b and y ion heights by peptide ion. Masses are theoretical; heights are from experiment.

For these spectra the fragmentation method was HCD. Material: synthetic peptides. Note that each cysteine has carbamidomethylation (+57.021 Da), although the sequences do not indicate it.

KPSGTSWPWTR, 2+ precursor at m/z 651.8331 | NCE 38
BEGIN PEAKS
175.119 = 33 "y1"
226.155 = 29 "b2"
276.167 = 4 "y2"
462.246 = 2 "y3"
559.299 = 53 "y4"
587.786 = 10 "y10++"
744.367 = 3 "b7"
745.378 = 18 "y5"
832.410 = 22 "y6"
933.458 = 11 "y7"
990.479 = 41 "y8"
1077.511 = 89 "y9"
1174.564 = 100 "y10"
END PEAKS

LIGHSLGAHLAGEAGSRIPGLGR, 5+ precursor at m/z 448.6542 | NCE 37
BEGIN PEAKS
175.119 = 17 "y1"
227.175 = 3 "b2"
232.140 = 6 "y2"
250.153 = 3 "y5++"
345.224 = 2 "y3"
384.746 = 1 "y7++"
402.246 = 7 "y4"
428.262 = 6 "y8++"
443.748 = 10 "b9++"
456.772 = 21 "y9++"
492.291 = 38 "y10++"
497.611 = 6 "y15+++"
499.299 = 47 "y5"
500.290 = 12 "b10++"
508.288 = 4 "b5"
540.297 = 4 "y17+++"
556.812 = 7 "y11++"
577.992 = 4 "y18+++"
585.323 = 56 "y12++"
607.003 = 6 "y19+++"
612.383 = 10 "y6"
620.841 = 100 "y13++"
632.346 = 4 "b20+++"
677.383 = 57 "y14++"
678.393 = 16 "b7"
745.913 = 8 "y15++"
749.430 = 7 "b8"
781.432 = 2 "y16++"
809.942 = 9 "y17++"
866.484 = 4 "y18++"
910.000 = 4 "y19++"
END PEAKS

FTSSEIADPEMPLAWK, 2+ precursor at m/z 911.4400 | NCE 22
BEGIN PEAKS
147.113 = 10 "y1"
249.123 = 7 "b2"
333.192 = 18 "y2"
404.229 = 9 "y3"
552.230 = 21 "b5"
614.366 = 39 "y5"
665.314 = 28 "b6"
736.351 = 14 "b7"
745.407 = 11 "y6"
787.382 = 6 "y14++"
851.378 = 45 "b8"
971.502 = 100 "y8"
1086.529 = 58 "y9"
1157.566 = 84 "y10"
1208.514 = 13 "b11"
1270.650 = 30 "y11"
1399.693 = 10 "y12"
1489.688 = 8 "b14"
1573.757 = 6 "y14"
END PEAKS

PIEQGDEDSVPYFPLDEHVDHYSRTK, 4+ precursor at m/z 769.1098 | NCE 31
BEGIN PEAKS
147.113 = 1 "y1"
211.144 = 6 "b2"
248.160 = 1 "y2"
340.187 = 9 "b3"
396.212 = 2 "y6++"
404.262 = 2 "y3"
453.725 = 1 "y7++"
468.245 = 13 "b4"
491.294 = 5 "y4"
503.259 = 1 "y8++"
525.267 = 3 "b5"
532.930 = 10 "y13+++"
571.789 = 3 "y9++"
581.953 = 6 "y14+++"
636.308 = 9 "y15+++"
636.310 = 9 "y10++"
640.294 = 14 "b6"
654.357 = 5 "y5"
668.659 = 30 "y16+++"
693.823 = 6 "y11++"
701.681 = 1 "y17+++"
750.365 = 7 "y12++"
791.416 = 24 "y6"
798.892 = 100 "y13++"
807.361 = 2 "b21+++"
872.426 = 53 "y14++"
884.363 = 17 "b8"
906.443 = 9 "y7"
953.958 = 15 "y15++"
971.395 = 19 "b9"
1002.484 = 67 "y16++"
1005.511 = 5 "y8"
1070.464 = 8 "b10"
1142.570 = 4 "y9"
1271.613 = 5 "y10"
1330.580 = 1 "b12"
1386.640 = 2 "y11"
1499.724 = 1 "y12"
1596.776 = 5 "y13"
END PEAKS

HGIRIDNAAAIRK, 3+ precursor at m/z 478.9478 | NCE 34
BEGIN PEAKS
147.113 = 47 "y1"
195.088 = 5 "b2"
232.640 = 5 "b4++"
279.690 = 4 "y5++"
303.214 = 4 "y2"
308.172 = 4 "b3"
315.208 = 3 "y6++"
346.696 = 46 "b6++"
403.717 = 12 "b7++"
416.298 = 5 "y3"
439.236 = 14 "b8++"
474.754 = 12 "b9++"
487.335 = 14 "y4"
510.273 = 8 "b10++"
558.372 = 15 "y5"
564.336 = 3 "y10++"
620.878 = 13 "y11++"
629.409 = 5 "y6"
649.389 = 100 "y12++"
743.452 = 20 "y7"
806.427 = 4 "b7"
877.464 = 3 "b8"
END PEAKS

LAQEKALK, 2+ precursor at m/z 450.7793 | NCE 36
BEGIN PEAKS
147.113 = 100 "y1"
185.128 = 67 "b2"
260.197 = 18 "y2"
331.234 = 57 "y3"
394.237 = 56 "y7++"
459.329 = 58 "y4"
588.372 = 53 "y5"
641.362 = 43 "b6"
716.430 = 63 "y6"
787.467 = 98 "y7"
END PEAKS